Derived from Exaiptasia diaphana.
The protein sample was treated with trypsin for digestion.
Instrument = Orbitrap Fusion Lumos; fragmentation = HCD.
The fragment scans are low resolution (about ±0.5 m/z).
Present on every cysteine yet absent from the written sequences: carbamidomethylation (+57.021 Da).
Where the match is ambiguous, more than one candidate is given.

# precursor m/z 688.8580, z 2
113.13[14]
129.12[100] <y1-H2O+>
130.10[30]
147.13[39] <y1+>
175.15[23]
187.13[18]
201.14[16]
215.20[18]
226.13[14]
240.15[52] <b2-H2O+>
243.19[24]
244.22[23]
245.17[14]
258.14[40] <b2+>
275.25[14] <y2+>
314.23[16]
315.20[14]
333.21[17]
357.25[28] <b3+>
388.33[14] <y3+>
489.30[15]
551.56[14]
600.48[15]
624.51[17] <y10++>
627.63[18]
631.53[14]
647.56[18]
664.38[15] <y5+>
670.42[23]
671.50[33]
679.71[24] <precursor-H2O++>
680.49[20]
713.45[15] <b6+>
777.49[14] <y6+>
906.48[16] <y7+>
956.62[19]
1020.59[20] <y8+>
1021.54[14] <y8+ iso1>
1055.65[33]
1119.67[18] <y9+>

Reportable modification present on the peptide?
Yes. Mods: oxidation on M7.

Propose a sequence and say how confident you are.
1. EKVNEIM[Oxidation]ELQK 99%

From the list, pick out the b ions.
b2, b3 and b6.